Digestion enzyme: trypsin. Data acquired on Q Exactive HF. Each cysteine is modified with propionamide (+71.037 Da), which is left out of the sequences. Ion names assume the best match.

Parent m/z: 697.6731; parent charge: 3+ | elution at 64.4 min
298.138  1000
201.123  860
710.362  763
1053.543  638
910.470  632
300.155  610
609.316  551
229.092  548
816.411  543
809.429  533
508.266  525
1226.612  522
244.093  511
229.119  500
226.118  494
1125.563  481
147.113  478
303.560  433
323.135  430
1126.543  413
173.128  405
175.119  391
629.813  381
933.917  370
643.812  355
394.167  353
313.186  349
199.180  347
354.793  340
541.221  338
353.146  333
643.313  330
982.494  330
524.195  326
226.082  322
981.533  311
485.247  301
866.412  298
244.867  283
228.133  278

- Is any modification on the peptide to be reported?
  The answer is no.

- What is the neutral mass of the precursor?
  Evaluating 3 × (m/z − 1.00728) gives 2089.997 Da.

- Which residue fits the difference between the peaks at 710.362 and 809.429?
  The gap equals 99.067 and corresponds to valine (V), which has a residue mass of 99.068.

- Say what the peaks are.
  175.119 → y1
508.266 → y3
609.316 → y4
710.362 → y5
809.429 → y6
910.470 → y7
981.533 → y8
1125.563 → y10
1226.612 → y11
244.093 → b2
541.221 → b5
226.082 → b2-H2O
323.135 → b3-H2O
394.167 → b4-H2O
524.195 → b5-NH3
226.118 → int PGA
228.133 → int GAV
298.138 → int PAE

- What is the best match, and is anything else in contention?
    ENPAEPGAVTGSATVTTFWR - 99%

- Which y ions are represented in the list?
  y1, y3, y4, y5, y6, y7, y8, y10 and y11.

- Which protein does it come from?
  Aspartate dehydrogenase domain-containing protein (ASPDH, A0AAA9SND2), residues 323 to 342.